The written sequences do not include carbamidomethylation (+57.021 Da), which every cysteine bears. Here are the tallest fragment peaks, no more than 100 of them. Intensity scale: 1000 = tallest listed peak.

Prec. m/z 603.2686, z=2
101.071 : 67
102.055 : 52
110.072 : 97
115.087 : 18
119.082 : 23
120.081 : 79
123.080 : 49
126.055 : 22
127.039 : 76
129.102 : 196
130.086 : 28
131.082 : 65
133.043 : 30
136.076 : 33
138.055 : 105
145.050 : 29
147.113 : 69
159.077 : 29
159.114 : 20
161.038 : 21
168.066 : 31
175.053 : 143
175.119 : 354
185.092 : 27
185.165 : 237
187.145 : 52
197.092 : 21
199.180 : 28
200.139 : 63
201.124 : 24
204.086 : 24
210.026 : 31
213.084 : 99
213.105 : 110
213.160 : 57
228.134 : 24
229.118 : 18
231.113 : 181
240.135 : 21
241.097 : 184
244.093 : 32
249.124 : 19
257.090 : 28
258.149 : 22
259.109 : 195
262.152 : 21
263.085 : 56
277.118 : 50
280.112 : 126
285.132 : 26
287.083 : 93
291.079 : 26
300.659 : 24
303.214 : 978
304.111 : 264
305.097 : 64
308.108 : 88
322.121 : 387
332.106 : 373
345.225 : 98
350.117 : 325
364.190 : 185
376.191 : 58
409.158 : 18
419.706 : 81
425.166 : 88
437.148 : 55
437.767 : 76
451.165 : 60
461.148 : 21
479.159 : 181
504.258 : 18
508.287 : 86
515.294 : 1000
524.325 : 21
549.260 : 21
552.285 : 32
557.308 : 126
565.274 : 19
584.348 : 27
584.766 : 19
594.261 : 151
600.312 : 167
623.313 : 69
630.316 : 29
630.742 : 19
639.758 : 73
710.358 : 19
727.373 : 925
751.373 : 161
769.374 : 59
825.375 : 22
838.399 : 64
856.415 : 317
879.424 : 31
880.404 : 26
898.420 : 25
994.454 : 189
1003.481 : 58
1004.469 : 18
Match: [Acetyl]-CFEPDPDKR
Confidence: almost certain
Modifications: acetylation on the N-terminus; Chemical formula: C51H76N14O18S; Calculated monoisotopic mass: 1204.5183 Da; Error: +3.6 ppm; Bond coverage: 7 of 8; Protein: Mitogen-activated protein kinase kinase kinase 5 (MAP3K5, Q99683); Position in protein: 918-926; Observed mass: 1204.523 Da
Ion assignments:
102.055 E immonium
120.081 F immonium
133.043 C(cam) immonium
175.053 a(1)
175.119 y(1)
249.124 int FE-CO
258.149 y(4) 2+
259.109 int FE-H2O
277.118 int FE
303.214 y(2)
322.121 a(2)
332.106 b(2)-H2O
350.117 b(2)
364.190 y(6) 2+
419.706 y(7)-H2O 2+
425.166 int PDPD
451.165 a(3)
461.148 b(3)-H2O
479.159 b(3)
515.294 y(4)
594.261 p-H2O 2+
630.316 y(5)
727.373 y(6)
838.399 y(7)-H2O
856.415 y(7)
1003.481 y(8)

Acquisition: The material is from Homo sapiens. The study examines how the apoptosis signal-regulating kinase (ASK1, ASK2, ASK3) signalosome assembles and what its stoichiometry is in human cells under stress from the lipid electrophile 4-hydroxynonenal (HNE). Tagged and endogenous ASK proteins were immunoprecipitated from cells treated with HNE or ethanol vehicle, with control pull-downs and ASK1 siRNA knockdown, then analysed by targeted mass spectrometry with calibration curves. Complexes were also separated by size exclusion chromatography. Sample details: tag: HA. The digesting enzyme was trypsin. Spectra were acquired by HCD fragmentation.